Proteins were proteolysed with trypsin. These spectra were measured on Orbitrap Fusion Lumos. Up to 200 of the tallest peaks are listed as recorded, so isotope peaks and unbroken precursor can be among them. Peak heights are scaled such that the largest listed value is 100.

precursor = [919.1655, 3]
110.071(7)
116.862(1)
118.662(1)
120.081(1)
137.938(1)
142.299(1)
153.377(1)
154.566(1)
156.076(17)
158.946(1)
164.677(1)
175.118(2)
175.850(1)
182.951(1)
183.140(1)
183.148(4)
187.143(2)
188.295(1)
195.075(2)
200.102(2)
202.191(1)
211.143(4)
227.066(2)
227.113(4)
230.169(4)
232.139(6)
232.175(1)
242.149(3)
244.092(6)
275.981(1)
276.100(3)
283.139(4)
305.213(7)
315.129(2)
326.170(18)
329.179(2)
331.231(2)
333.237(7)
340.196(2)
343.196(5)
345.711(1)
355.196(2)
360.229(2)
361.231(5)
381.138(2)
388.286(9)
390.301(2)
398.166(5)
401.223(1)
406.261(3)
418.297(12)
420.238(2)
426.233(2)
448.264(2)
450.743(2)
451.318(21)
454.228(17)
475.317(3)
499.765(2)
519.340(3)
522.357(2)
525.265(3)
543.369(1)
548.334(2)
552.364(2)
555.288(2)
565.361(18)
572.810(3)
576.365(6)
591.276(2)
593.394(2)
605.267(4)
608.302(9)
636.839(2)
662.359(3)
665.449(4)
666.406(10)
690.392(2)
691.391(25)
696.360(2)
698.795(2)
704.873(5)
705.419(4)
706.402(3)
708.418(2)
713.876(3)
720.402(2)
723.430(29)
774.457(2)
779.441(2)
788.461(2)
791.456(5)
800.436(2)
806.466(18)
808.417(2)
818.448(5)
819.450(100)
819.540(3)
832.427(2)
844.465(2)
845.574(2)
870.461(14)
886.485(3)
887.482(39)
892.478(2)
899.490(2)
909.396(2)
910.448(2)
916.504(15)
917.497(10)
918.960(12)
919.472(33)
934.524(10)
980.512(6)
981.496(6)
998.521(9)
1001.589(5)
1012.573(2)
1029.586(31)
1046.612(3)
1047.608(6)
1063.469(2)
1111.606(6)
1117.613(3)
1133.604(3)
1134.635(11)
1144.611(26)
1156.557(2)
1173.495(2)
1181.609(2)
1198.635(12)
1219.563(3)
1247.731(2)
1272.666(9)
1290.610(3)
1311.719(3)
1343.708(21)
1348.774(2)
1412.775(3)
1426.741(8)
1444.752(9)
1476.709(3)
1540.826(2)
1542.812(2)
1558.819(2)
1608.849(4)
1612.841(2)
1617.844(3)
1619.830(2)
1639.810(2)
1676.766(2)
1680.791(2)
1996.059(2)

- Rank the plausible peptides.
  (tmtpro)-LGTDQPLDQATISLQM(ox)GTNK(tmtpro)
Confidence in the match: 0.99
Other candidates: nothing close

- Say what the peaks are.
  819.450	b5
1029.586	b7
723.430	y4
1144.611	b8
691.391	b4
451.318	y1
1343.708	b10
326.170	int(PLD)
806.466	y5-CH4SO
565.361	y2
454.228	int(DQPL)
916.504	b6
870.461	y5
1198.635	y8
418.297	b1
1134.635	y8-CH4SO
666.406	y3
934.524	y6-CH4SO
1444.752	b11
1272.666	b9
998.521	y6
1426.741	b11-H2O
305.213	tag ion
244.092	int(DQ)
981.496	y6-NH3
576.365	b3
980.512	y6-H2O
1111.606	y7
1047.608	y7-CH4SO
1001.589	a7
791.456	a5
183.148	int(PL-CO)
211.143	int(PL)
705.419	y4-H2O
1412.775	y10
242.149	int(LQ)
1311.719	y9
525.265	int(PLDQA)
475.317	b2
706.402	y4-NH3
276.100	int(QM(ox))
1348.774	y10-CH4SO
329.179	int(SLQ)
548.334	y2-NH3
1181.609	y8-NH3
390.301	a1
200.102	int(QA)
315.129	int(DQA)
499.765	y6^2
1247.731	y9-CH4SO

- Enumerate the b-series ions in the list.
  b1, b2, b3, b4, b5, b6, b7, b8, b9, b10 and b11.